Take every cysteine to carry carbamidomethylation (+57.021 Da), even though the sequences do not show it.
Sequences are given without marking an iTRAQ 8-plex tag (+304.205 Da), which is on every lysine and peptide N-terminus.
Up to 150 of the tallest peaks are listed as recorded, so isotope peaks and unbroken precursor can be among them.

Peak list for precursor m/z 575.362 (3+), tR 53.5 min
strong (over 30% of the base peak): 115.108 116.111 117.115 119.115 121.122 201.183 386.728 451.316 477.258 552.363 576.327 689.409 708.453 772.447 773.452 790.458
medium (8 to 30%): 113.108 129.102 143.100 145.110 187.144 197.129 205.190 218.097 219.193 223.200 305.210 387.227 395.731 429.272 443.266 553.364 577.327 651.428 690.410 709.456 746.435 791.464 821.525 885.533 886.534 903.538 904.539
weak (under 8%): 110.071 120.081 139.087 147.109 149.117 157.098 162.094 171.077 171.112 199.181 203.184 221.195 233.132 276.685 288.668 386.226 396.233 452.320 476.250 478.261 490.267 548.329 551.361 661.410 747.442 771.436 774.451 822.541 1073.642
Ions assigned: reporter at 113.11, reporter at 115.11, reporter at 116.11, reporter at 117.12, reporter at 119.12, reporter at 121.12, VA internal at 171.11, y2²⁺ at 276.69, cleaved tag at 305.21, y1 at 451.32, y1 M+1 at 452.32, b2 at 477.26, b2 M+1 at 478.26, a3 at 548.33, y2 at 552.36, y2 M+1 at 553.36, y3 at 651.43, a4 at 661.41, b4 at 689.41, b4 M+1 at 690.41, b5-H2O at 772.45, b5-H2O M+1 at 773.45, b5-H2O M+2 at 774.45, b5 at 790.46, b5 M+1 at 791.46, y5 at 821.53, b6-H2O at 885.53, b6-H2O M+1 at 886.53, b6 at 903.54, b6 M+1 at 904.54, b8 at 1073.64
Possible sequences:
#1 GDVLTIVAVTK | secure, 99%
PTMs: only the fixed ones
Monoisotopic mass: 1723.0705 Da
Explained intensity: 62%
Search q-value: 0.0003

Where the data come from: Proteolysis was carried out with trypsin. The experiment used Q Exactive as its mass spectrometer.